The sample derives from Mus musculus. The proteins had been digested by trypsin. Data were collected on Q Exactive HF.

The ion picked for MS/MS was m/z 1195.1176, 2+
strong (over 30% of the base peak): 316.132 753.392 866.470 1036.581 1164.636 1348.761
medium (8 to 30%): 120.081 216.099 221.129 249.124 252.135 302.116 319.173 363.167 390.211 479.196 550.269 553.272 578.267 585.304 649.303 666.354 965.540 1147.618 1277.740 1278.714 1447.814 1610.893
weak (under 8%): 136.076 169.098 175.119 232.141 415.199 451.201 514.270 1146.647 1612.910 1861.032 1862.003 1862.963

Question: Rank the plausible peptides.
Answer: TFNTPAM[Oxidation]YVAIQAVLSLYASGR (confidence 0.99)

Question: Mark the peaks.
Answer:
* 1348.761 = y13
* 1164.636 = y11
* 866.470 = y8
* 1036.581 = y10
* 316.132 = int. PAM[Oxidation]
* 753.392 = y7
* 221.129 = a2
* 553.272 = y5
* 965.540 = y9
* 479.196 = int. PAM[Oxidation]Y
* 249.124 = b2
* 1447.814 = y14
* 390.211 = y4
* 649.303 = int. PAM[Oxidation]YVA
* 216.099 = int. NT
* 1147.618 = y11-NH3
* 1610.893 = y15
* 120.081 = immonium F
* 666.354 = y6
* 319.173 = y3
* 578.267 = int. PAM[Oxidation]YV
* 363.167 = b3
* 169.098 = int. PA
* 175.119 = y1
* 136.076 = immonium Y
* 232.141 = y2

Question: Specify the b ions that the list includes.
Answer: b2 and b3.

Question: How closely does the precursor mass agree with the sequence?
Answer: The computed m/z is 1195.1147; the error is therefore +2.5 ppm.

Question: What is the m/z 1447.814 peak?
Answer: That's y14 at m/z 1447.814, in other words the last 14 residues (VAIQAVLSLYASGR), charge 1+.